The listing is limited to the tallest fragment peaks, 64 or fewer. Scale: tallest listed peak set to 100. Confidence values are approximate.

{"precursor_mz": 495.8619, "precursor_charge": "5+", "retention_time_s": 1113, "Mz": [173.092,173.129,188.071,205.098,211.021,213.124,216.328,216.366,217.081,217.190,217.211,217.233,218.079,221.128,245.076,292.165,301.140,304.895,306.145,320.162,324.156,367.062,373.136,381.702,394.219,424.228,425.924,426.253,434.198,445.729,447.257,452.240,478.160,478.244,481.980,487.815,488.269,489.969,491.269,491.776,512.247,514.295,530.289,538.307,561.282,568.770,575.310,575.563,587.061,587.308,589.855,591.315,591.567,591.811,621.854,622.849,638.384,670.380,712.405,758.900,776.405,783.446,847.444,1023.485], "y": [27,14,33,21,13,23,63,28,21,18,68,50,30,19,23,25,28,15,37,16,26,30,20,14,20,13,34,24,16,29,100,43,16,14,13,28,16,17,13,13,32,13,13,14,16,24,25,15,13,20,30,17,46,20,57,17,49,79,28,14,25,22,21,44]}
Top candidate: [Acetyl]-ADEQEKKAGHPPAVKAGGM[Oxidation]RIVQ
Conf.: 0.60
Precursor neutral mass: 2474.273 Da
Annotated peaks: 373.136 [int. DEQ] | 394.219 [int. KAGH] | 424.228 [y8++] | 447.257 [y13+++] | 488.269 [y9++] | 514.295 [int. QEKK] | 568.770 [b10++] | 589.855 [y12-CH4SO++] | 621.854 [y12++] | 638.384 [y13-CH4SO++] | 670.380 [y13++] | 712.405 [y7-CH4SO] | 758.900 [y15-NH3++] | 776.405 [y7] | 783.446 [y8-CH4SO] | 847.444 [y8]

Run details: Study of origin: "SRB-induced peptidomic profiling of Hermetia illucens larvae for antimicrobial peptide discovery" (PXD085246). Sample species: Hermetia illucens. Sample details: material: whole larvae; time: fifth-instar larvae, 24 h after challenge; treatment: untreated control; extract: 8 M urea lysate, ultrafiltration filtrate (peptides). No protease was used to prepare these peptides. MS instrument: Q Exactive HF-X | fragmentation: HCD.